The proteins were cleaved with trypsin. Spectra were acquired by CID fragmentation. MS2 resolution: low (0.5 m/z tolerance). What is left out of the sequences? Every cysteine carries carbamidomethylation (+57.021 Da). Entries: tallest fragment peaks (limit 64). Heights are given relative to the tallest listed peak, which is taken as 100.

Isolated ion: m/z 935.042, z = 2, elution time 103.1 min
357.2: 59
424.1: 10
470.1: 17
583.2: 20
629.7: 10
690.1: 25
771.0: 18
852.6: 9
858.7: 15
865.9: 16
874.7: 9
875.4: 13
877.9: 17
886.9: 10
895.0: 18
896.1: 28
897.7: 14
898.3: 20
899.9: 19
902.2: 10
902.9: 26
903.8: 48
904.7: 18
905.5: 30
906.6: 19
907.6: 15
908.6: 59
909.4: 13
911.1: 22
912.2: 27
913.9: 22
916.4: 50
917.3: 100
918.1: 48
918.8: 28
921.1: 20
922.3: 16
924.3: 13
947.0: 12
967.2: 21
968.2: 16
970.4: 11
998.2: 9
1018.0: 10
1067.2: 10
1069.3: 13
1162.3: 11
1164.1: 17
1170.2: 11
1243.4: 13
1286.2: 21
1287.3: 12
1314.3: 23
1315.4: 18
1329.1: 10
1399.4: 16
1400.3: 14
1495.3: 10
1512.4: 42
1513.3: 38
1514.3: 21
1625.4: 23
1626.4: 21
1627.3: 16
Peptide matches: {"EQLAIAEFAEALLIIPK": "very high"}
Chemical formula: C88H145N19O25
Precursor neutral mass: 1868.069 Da
Stretches of unproven order: E1-I5, E7-F8, E10-L12, P16-K17
Peak labels: [(357.2, "y3"), (470.1, "y4"), (583.2, "y5"), (896.1, "y8"), (902.2, "b8"), (967.2, "y9"), (968.2, "y9 isotope"), (1243.4, "y11"), (1286.2, "b12"), (1287.3, "b12 isotope"), (1314.3, "y12"), (1315.4, "y12 isotope"), (1399.4, "b13"), (1400.3, "b13 isotope"), (1512.4, "b14"), (1513.3, "b14 isotope"), (1625.4, "b15"), (1626.4, "b15 isotope")]